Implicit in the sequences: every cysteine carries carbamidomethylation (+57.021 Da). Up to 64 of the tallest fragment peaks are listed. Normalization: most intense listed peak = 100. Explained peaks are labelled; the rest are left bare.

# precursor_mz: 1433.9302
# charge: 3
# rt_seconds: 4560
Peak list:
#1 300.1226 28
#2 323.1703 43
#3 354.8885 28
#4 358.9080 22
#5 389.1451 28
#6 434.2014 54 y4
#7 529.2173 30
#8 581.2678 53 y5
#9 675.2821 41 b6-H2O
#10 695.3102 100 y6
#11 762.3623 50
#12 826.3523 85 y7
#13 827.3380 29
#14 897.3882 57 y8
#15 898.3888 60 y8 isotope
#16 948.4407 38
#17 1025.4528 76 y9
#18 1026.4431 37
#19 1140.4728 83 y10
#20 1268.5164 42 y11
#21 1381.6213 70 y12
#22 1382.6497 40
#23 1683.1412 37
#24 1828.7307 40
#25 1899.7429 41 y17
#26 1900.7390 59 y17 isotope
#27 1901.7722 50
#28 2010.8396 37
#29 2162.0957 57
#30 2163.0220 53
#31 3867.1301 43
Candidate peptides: {"EGVMEFMLNNHPLDCPICDQGGECDLQDQAMNFGSDR": "90%"}
Mass error: +3.7 ppm | Backbone bonds with an ion: 10 of 36 | Measured neutral mass: 4298.769 Da

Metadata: Peptides were generated by digestion with trypsin. Fragmentation was carried out by HCD.